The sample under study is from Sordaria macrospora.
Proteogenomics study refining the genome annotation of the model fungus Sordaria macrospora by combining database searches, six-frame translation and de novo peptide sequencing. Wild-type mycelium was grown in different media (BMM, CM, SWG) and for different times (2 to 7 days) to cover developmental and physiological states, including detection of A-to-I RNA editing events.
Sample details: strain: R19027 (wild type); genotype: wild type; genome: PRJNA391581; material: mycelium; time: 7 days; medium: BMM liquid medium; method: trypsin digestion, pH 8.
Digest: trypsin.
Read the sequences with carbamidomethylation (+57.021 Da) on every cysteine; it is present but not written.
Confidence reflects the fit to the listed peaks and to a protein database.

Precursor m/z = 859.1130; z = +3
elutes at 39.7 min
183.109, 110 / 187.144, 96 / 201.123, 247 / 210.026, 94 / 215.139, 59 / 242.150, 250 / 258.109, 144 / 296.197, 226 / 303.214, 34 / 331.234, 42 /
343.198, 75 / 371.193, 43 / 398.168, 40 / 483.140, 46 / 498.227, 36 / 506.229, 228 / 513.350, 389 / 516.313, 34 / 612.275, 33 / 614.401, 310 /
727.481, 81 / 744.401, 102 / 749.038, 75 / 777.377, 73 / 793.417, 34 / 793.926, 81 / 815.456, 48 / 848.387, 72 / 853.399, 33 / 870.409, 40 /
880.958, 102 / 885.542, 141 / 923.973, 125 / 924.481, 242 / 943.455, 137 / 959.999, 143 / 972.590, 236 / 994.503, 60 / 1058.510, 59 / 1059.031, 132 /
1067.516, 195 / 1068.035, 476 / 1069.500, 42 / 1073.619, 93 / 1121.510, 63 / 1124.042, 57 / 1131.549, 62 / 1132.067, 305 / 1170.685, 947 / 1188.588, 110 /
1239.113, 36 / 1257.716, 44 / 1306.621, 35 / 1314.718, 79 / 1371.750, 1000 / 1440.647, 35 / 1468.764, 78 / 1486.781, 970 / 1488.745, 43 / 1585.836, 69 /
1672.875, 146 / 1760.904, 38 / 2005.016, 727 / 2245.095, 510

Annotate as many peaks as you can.
303.214 (y2), 513.350 (y4), 614.401 (y5), 727.481 (y6), 885.542 (y8), 972.590 (y9), 1073.619 (y10), 1170.685 (y11), 1257.716 (y12), 1314.718 (y13), 1371.750 (y14), 1486.781 (y15), 1585.836 (y16), 793.417 (y16++), 1672.875 (y17), 923.973 (y19++), 2005.016 (y21), 1067.516 (y22++), 1131.549 (y23++), 201.123 (b2), 1468.764 (y15-H2O), 994.503 (y21-NH3++), 1058.510 (y22-H2O++), 1059.031 (y22-NH3++), 2245.095 (y23-NH3), 183.109 (b2-H2O), 296.197 (b3-H2O), 187.144 (int(TI-CO)), 215.139 (int(TI)), 242.150 (int(IQ)), 258.109 (int(QE)), 343.198 (int(TIQ)), 371.193 (int(IQE)), 924.481 (y19++ isotope)

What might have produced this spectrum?
1. VTIQESASSSVN[Deamidated]GGSPTSGTITPIRK (secure)